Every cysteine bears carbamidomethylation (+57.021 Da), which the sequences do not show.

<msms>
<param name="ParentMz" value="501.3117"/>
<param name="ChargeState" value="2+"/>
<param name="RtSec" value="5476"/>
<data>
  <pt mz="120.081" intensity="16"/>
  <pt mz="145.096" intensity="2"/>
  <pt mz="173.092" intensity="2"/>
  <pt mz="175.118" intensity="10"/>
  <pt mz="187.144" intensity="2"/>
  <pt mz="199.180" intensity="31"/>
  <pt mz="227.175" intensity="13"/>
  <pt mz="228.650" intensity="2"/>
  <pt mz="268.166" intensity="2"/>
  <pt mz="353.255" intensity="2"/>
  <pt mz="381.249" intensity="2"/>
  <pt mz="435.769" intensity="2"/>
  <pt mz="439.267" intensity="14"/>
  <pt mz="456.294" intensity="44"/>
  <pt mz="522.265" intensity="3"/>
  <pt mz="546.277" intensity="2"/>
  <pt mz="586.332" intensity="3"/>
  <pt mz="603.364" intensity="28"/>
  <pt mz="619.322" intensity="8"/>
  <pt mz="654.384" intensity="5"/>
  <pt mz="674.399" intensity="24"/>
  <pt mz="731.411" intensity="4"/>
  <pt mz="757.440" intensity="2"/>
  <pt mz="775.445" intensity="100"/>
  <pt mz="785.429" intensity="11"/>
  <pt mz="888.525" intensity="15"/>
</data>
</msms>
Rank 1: ILTAFPALR, 0.99
Elemental formula: C48H80N12O11; Theoretical neutral mass: 1000.6070 Da; Mass error: +1.9 ppm; Matched intensity: 89%; Cleavages seen: 6 of 8; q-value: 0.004; Precursor neutral mass: 1000.609 Da; Peptide ends: one end was not made by the enzyme; Order taken from the database: P6-L8
Ion assignments: 120.08 is immonium F | 145.10 is int TA-CO | 173.09 is int TA | 175.12 is y1 | 199.18 is a2 | 227.18 is b2 | 228.65 is y4^2 | 381.25 is b4-H2O | 435.77 is y8-H2O^2 | 439.27 is y4-NH3 | 456.29 is y4 | 586.33 is y5-NH3 | 603.36 is y5 | 674.40 is y6 | 757.44 is y7-H2O | 775.45 is y7 | 888.53 is y8

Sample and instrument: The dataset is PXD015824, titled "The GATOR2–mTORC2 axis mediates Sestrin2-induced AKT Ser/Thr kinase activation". Source organism: Homo sapiens. Sample conditions: strain: HepG2; material: cell lysate; extract: anti-Flag pull-down; time: 24 h after adenovirus. Enzyme: trypsin. How were the spectra acquired? On Orbitrap Fusion, using HCD.